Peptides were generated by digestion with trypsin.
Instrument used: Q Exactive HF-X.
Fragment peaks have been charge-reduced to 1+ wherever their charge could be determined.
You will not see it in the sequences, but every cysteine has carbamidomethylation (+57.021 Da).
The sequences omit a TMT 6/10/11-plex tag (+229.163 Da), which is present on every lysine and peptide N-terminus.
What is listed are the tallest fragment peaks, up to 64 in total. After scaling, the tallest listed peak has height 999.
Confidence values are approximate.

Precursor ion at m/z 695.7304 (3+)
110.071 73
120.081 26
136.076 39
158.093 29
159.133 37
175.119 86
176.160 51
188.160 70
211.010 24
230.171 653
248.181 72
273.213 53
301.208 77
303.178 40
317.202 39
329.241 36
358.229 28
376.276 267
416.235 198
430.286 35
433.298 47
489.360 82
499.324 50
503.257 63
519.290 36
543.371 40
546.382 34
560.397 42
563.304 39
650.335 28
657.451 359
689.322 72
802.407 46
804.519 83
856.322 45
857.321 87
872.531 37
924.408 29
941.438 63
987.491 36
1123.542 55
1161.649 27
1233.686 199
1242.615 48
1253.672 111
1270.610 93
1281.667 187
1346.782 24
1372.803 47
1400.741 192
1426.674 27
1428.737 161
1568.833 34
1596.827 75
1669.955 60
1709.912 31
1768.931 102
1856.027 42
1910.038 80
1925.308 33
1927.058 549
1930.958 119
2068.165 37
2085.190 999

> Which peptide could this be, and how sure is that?
ADFSCNKFPAIK - firm, 99%

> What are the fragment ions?
376.276 y1 | 489.360 y2 | 560.397 y3 | 657.451 y4 | 804.519 y5 | 1669.955 y10 | 301.208 b1 | 416.235 b2 | 563.304 b3 | 650.335 b4 | 924.408 b6 | 1281.667 b7 | 1428.737 b8 | 1596.827 b10 | 1709.912 b11 | 543.371 y3-NH3 | 273.213 a1 | 1253.672 a7 | 1400.741 a8 | 1568.833 a10 | 2085.190 parent | 120.081 Imm-F | 230.171 cleaved tag

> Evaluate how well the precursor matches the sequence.
The calculated m/z is 695.7305, so the error is -0.2 ppm.